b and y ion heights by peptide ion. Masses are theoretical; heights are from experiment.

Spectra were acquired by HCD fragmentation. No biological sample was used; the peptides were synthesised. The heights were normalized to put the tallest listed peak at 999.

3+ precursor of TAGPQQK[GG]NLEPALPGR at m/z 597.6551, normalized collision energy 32
173.092 60 b2
175.119 20 y1
230.114 30 b3
305.687 190 y6++
327.166 10 b4
329.193 160 y3
442.277 80 y4
455.225 20 b5
513.314 90 y5
526.778 10 b9++
583.283 20 b6
610.367 999 y6
739.410 100 y7
781.426 10 y13++
809.937 10 y14++
825.421 30 b7
852.494 40 y8
939.464 20 b8
966.537 30 y9
1052.548 10 b9
1181.591 20 b10

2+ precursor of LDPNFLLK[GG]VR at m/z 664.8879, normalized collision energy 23
175.119 20 y1
229.118 20 b2
274.187 20 y2
516.325 40 y3
550.832 999 y8++
587.282 40 b5
608.346 50 y9++
629.409 50 y4
700.366 30 b6
742.493 60 y5
813.451 20 b7
889.562 30 y6
1003.605 10 y7
1055.588 10 b8
1100.657 40 y8
1154.657 10 b9

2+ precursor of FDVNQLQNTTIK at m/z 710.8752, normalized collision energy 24
147.113 280 y1
260.197 130 y2
263.103 709 b2
361.245 230 y3
362.171 360 b3
462.292 210 y4
473.272 40 y8++
476.214 240 b4
530.293 240 y9++
576.335 480 y5
579.828 509 y10++
604.273 320 b5
637.341 50 y11++
704.394 999 y6
717.357 210 b6
817.478 999 y7
845.415 80 b7
945.536 470 y8
959.458 40 b8
1059.579 789 y9
1158.648 160 y10
1161.553 20 b10
1273.675 50 y11
1274.638 40 b11

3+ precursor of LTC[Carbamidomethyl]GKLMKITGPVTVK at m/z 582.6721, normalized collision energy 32
147.113 310 y1
215.139 400 b2
246.181 130 y2
272.179 20 y5++
337.189 50 b6++
347.229 170 y3
446.297 10 y4
466.756 160 b8++
471.803 80 y9++
523.298 120 b9++
543.350 160 y5
560.286 110 b5
573.822 60 b10++
593.865 40 y11++
600.372 380 y6
602.333 20 b11++
657.913 60 y12++
673.370 110 b6
686.423 270 y13++
700.394 30 b13++
701.419 929 y7
750.917 20 b14++
766.439 999 y14++
800.452 30 b15++
804.411 130 b7
814.503 340 y8
816.962 709 y15++
932.506 140 b8
942.598 110 y9
1045.590 20 b9
1073.639 90 y10
1186.723 80 y11

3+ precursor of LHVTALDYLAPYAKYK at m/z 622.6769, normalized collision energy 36
147.113 330 y1
251.150 539 b2
310.176 200 y2
350.219 310 b3
385.216 340 y6++
438.271 220 y3
451.266 40 b4
509.308 280 y4
522.303 300 b5
635.388 150 b6
672.372 270 y5
708.382 140 y12++
750.414 999 b7
769.424 879 y6
840.461 340 y7
913.478 559 b8
953.545 80 y8

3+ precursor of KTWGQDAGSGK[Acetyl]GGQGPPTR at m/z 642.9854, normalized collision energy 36
175.119 90 y1
230.150 30 b2
235.640 70 y4++
276.167 30 y2
373.219 140 y3
416.229 30 b3
470.272 340 y4
473.251 20 b4
527.294 649 y5
601.309 40 b5
655.352 100 y6
712.374 250 y7
716.336 120 b6
769.395 999 y8
787.373 60 b7
826.395 20 b17++
844.395 50 b8
931.427 40 b9
939.501 60 y9
988.448 70 b10
996.522 90 y10
1083.554 20 y11
1140.576 40 y12
1158.554 30 b11

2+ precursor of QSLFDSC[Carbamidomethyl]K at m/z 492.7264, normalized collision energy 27
147.113 120 y1
216.098 120 b2
307.143 110 y2
328.639 140 y5++
329.182 60 b3
385.181 100 y6++
394.175 529 y3
509.202 999 y4
656.271 899 y5
769.355 320 y6
856.387 140 y7

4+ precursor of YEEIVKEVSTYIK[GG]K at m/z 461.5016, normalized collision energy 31
147.113 200 y1
251.671 70 y3++
293.113 679 b2
389.251 999 y2
422.156 370 b3
427.243 50 y6++
446.227 100 b7++
495.761 60 b8++
502.335 799 y3
535.240 180 b4
539.277 50 b9++
605.346 80 y9++
634.308 130 b5
654.880 80 y10++
665.398 360 y4
762.403 30 b6
766.446 110 y5
853.478 60 y6
891.446 150 b7
990.514 60 b8
1077.546 50 b9
1178.594 50 b10

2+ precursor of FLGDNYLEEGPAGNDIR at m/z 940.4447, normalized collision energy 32
175.119 180 y1
261.160 220 b2
288.203 759 y2
318.181 60 b3
547.251 100 b5
574.294 220 y5
742.384 460 y7
799.406 999 y8
928.448 669 y9
1057.491 879 y10
1170.575 689 y11
1333.638 240 y12
1447.681 140 y13
1619.730 260 y15

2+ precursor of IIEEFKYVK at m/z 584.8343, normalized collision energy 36
147.113 270 y1
227.175 390 b2
246.181 100 y2
356.218 60 b3
409.245 370 y3
471.750 50 y7++
485.261 50 b4
528.292 110 y8++
537.340 230 y4
632.329 10 b5
684.408 310 y5
813.451 310 y6
923.487 40 b7
942.493 999 y7
1055.577 250 y8

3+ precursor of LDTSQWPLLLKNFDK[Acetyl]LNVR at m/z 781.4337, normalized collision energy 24
175.119 20 y1
229.118 190 b2
330.166 80 b3
388.230 20 y3
417.198 20 b4
501.314 20 y4
545.257 70 b5
588.330 80 y9++
644.872 80 y10++
671.420 90 y5
701.414 50 y11++
705.393 40 b12++
731.336 90 b6
757.956 30 y12++
786.447 50 y6
806.483 999 y13++
899.522 579 y14++
933.515 30 y7
963.552 160 y15++
1007.068 200 y16++
1047.558 90 y8
1054.557 20 b9
1057.591 250 y17++
1115.105 130 y18++
1175.653 40 y9
1288.737 20 y10
1611.958 10 y13

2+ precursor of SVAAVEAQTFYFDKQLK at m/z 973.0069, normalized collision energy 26
258.145 500 b3
329.182 999 b4
428.250 500 b5
516.350 500 y4
778.446 250 y6
844.438 500 y14++
879.957 500 y15++
941.509 500 y7
1088.578 500 y8
1189.625 500 y9
1317.684 250 y10
1388.721 500 y11
1517.763 500 y12